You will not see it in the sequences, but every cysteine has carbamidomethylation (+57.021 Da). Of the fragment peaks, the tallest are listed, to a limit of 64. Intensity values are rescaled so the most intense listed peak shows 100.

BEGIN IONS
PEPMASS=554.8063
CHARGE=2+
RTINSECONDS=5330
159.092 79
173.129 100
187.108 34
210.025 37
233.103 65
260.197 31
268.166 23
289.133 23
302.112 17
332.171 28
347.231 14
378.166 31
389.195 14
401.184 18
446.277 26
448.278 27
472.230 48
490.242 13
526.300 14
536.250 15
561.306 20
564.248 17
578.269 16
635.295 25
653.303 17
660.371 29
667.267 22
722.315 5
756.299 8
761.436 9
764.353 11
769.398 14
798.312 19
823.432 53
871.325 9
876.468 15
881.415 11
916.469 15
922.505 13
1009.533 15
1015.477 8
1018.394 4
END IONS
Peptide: VSVYVDWIK (prob. 99%)
PTMs: none; Theoretical neutral mass: 1107.5964 Da; Bond coverage: 7 of 8; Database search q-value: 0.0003; Source protein: Hepatocyte growth factor-like protein isoform X1 (LOC106566001, A0A1S3LE48); Residues: 716-724; Protein's organism: Salmo salar; Neutral mass: 1107.598 Da; Order taken from the database: I8-K9
Annotation: 159.09 Imm-W; 823.43 y6; 187.11 b2; 260.20 y2; 378.17 YVD internal; 660.37 y5; 446.28 y3; 268.17 b3-H2O; 561.31 y4; 401.18 VDW internal; 564.25 YVDW internal; 1009.53 y8; 922.51 y7

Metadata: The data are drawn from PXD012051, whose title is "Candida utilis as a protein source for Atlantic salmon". Taxonomy: Salmo salar. Protein cleavage by trypsin. The instrument was Q Exactive.